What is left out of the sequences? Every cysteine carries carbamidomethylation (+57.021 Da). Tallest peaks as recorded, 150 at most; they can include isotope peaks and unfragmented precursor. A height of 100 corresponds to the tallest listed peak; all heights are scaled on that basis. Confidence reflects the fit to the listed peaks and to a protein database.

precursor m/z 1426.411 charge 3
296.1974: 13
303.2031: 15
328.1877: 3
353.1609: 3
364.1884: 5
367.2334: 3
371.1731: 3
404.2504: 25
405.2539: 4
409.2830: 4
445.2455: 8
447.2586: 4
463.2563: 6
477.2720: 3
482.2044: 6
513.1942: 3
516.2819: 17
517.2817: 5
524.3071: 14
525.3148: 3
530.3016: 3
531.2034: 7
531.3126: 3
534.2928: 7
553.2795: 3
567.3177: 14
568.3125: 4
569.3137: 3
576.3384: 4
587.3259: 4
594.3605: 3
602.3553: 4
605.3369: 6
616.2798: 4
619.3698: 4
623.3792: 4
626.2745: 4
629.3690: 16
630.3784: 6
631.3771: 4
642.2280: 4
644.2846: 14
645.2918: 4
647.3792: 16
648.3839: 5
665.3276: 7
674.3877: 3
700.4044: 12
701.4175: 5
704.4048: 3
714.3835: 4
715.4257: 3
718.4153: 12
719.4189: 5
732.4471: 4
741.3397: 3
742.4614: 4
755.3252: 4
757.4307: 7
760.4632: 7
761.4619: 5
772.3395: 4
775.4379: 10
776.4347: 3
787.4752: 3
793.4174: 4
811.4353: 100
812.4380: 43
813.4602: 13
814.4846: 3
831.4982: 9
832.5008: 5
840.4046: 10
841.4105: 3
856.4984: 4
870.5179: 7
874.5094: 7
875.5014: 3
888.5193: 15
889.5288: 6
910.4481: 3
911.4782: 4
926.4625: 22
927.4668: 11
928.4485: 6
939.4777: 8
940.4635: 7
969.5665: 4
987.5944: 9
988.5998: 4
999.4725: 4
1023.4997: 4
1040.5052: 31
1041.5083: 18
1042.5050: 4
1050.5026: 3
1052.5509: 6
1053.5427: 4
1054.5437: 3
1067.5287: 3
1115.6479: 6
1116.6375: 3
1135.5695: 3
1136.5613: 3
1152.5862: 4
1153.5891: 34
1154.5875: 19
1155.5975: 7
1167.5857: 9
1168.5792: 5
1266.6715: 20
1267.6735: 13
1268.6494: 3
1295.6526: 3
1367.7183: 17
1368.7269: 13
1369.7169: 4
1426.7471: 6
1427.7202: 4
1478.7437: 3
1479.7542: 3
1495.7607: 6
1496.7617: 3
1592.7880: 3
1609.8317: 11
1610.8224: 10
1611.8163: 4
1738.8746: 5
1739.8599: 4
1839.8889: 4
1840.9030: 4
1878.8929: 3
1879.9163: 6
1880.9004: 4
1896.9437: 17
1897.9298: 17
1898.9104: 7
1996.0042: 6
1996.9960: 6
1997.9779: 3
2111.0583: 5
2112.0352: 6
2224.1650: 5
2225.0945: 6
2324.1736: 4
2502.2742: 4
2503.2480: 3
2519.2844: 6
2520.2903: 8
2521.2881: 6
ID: LSLYVALAGVQPSWCLPVVLDVGTENQTLLNDPFYTGVK, probability 0.99
Modifications: only the fixed ones
Chemical formula: C197H306N46O58S
Calculated monoisotopic mass: 4276.2130 Da
Share of listed intensity explained: 68%
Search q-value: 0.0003
Protein: Malic enzyme (M514_03287, A0A085NL52)
Taxon: Trichuris suis
Residues the ladder does not order: L1-Y4, P12-L16, P17-L20, G37-K39
Annotated peaks:
ion	m/z
b3-H2O	296.1974
y3	303.2031
VLD internal	328.1877
PSW-H2O internal	353.1609
SLY internal	364.1884
PSW internal	371.1731
y4	404.2504
y4 13C	405.2539
LPVV internal	409.2830
LYVA internal	447.2586
SLYV internal	463.2563
b4	477.2720
PVVLD internal	524.3071
PVVLD internal 13C	525.3148
PSWC internal	531.2034
y5	567.3177
b5	576.3384
PVVLDV internal	623.3792
b6-H2O	629.3690
b6-H2O 13C	630.3784
b6-H2O 13C2	631.3771
PSWCL internal	644.2846
PSWCL internal 13C	645.2918
b6	647.3792
b6 13C	648.3839
PFYTGV internal	665.3276
y6	714.3835
PSWCLP internal	741.3397
b7-H2O	742.4614
b7	760.4632
b7 13C	761.4619
y7-H2O	793.4174
y7	811.4353
y7 13C	812.4380
b8	831.4982
b8 13C	832.5008
b9-H2O	870.5179
b9	888.5193
b9 13C	889.5288
y8	926.4625
y8 13C	927.4668
y17-NH3++	940.4635
b10-H2O	969.5665
b10	987.5944
b10 13C	988.5998
y9	1040.5052
y9 13C	1041.5083
y9 13C2	1042.5050
b11	1115.6479
y10-H2O	1135.5695
y10-NH3	1136.5613
y10	1153.5891
y10 13C	1154.5875
y10 13C2	1155.5975
y11	1266.6715
y11 13C	1267.6735
y12	1367.7183
y12 13C	1368.7269
y13-NH3	1478.7437
y13-NH3 13C	1479.7542
y13	1495.7607
y13 13C	1496.7617
y14-NH3	1592.7880
y14	1609.8317
y14 13C	1610.8224
y14 13C2	1611.8163
y15	1738.8746
y16	1839.8889
y16 13C	1840.9030
y17-NH3	1879.9163
y17	1896.9437
y18	1996.0042
y18 13C	1996.9960
y19	2111.0583
y23-NH3	2502.2742
y23	2519.2844
y23 13C	2520.2903
y23 13C2	2521.2881

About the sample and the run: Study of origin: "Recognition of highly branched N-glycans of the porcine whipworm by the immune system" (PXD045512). The biological material was derived from Trichuris suis. Protease used: trypsin. MS instrument: Q Exactive.